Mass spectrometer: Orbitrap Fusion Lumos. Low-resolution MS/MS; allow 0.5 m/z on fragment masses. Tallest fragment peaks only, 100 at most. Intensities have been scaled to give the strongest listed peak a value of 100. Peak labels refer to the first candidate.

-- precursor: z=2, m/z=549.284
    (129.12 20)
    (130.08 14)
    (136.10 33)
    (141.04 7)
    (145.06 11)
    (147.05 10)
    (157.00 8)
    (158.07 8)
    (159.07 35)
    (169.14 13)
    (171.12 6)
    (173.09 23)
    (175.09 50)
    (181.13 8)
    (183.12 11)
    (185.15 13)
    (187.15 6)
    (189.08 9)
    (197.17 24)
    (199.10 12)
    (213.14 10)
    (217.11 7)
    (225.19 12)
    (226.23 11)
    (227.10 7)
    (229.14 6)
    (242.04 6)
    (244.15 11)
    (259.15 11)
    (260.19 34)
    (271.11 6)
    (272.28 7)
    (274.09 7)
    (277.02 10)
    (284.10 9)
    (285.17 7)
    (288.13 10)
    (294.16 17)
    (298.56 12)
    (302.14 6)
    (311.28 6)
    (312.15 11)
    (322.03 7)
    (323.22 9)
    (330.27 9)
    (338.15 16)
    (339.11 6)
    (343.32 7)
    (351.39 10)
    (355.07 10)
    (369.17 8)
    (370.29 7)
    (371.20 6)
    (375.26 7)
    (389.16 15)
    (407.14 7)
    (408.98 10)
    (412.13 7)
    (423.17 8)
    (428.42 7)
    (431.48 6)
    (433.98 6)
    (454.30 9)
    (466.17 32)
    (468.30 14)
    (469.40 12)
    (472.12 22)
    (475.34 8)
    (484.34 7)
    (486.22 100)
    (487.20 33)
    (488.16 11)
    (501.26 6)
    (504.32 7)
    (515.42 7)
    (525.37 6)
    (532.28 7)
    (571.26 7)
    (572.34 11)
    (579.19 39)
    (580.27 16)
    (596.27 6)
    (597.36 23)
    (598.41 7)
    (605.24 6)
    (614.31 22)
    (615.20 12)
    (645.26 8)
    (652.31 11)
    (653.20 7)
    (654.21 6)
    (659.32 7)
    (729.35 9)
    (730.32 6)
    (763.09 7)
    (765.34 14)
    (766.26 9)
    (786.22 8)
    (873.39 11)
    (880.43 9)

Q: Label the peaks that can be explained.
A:
157.00: y1-H2O+
175.09: y1+
197.17: a2+
225.19: b2+
271.11: y2-NH3+
284.10: a3+
288.13: y2+
294.16: b3-H2O+
312.15: b3+
369.17: b4+
389.16: y3+
466.17: b5-H2O+
484.34: b5+
486.22: y4+
487.20: y4+ isotope
596.27: y5-H2O+
614.31: y5+
729.35: y6+
786.22: y7+
873.39: y8+

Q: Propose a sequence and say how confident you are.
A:
1. (-17.03)-QLSGDQPTIR | near certain

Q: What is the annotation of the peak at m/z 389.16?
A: m/z 389.16 is y3+: the last 3 residues (TIR), charge 1+.

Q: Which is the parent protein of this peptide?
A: Calcineurin B homologous protein 3 (Tesc, Q9JKL5), residues 34 to 43.

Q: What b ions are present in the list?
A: b2, b3, b4 and b5.